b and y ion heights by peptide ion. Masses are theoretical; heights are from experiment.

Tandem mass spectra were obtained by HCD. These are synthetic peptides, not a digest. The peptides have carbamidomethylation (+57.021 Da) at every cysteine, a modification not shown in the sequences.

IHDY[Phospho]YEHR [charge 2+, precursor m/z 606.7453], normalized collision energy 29
-----
550.2033 1000 y(7)^2
962.3404 560 y(6)
251.1503 250 b(2)
312.1779 120 y(2)
847.3134 110 y(5)
175.1190 80 y(1)
901.3128 60 b(6)
366.1772 40 b(3)
604.2838 30 y(4)
1038.3717 30 b(7)
1099.3993 30 y(7)
609.2068 20 b(4)
772.2702 20 b(5)
441.2205 10 y(3)
481.6738 10 y(6)^2
-----

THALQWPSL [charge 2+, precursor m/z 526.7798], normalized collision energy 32
-----
316.1867 1000 y(3)
551.2936 960 b(5)
737.3729 940 b(6)
239.1139 440 b(2)
310.1510 440 b(3)
423.2350 320 b(4)
219.1339 220 y(2)
132.1019 210 y(1)
502.2660 130 y(4)
110.0706 80 imm(H)
921.4577 60 b(8)
369.1901 50 b(6)^2
417.7165 30 b(7)^2
-----

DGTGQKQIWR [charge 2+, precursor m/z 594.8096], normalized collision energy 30
-----
537.2961 1000 y(9)^2
602.3409 350 y(4)
508.7854 260 y(8)^2
458.2616 250 y(7)^2
730.4359 230 y(5)
474.2823 170 y(3)
175.1190 150 y(1)
915.5159 140 y(7)
361.1983 130 y(2)
828.4210 100 b(8)
858.4944 80 y(6)
274.1034 70 b(3)
715.3369 70 b(7)
173.0557 50 b(2)
-----

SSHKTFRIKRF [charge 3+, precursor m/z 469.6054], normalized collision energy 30
-----
548.3429 1000 y(8)^2
616.8724 527 y(9)^2
484.2954 389 y(7)^2
312.1302 97 b(3)
175.0713 83 b(2)
660.3884 69 y(10)^2
433.7716 42 y(6)^2
440.2252 42 b(4)
563.3664 42 y(4)
422.7249 28 b(7)^2
166.0863 14 y(1)
-----